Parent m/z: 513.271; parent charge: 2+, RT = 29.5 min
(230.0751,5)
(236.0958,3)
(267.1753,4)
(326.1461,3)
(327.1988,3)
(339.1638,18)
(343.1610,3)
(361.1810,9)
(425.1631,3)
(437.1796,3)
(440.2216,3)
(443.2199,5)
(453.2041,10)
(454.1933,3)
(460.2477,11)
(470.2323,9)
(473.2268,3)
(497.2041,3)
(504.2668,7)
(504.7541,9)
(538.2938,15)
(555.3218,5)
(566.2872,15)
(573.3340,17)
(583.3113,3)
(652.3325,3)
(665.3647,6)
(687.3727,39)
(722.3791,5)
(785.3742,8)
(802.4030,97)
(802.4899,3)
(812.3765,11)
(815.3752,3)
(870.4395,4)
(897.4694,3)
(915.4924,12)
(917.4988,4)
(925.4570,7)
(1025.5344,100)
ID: GPPSNLVDAR (prob. 90%)
Intensity explained: 56%
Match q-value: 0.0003
Peak labels: precursor at 1025.5344; y6 at 687.3727; b4 at 339.1638; y5 at 573.3340; b6 at 566.2872; a6 at 538.2938; y4 at 460.2477; b5 at 453.2041; precursor-17(2+) at 504.7541; y3 at 361.1810; precursor-18(2+) at 504.2668; b7 at 665.3647; y5-18 at 555.3218; y4-17 at 443.2199; int NLV at 327.1988

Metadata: enzyme=trypsin. The data come from timsTOF Pro.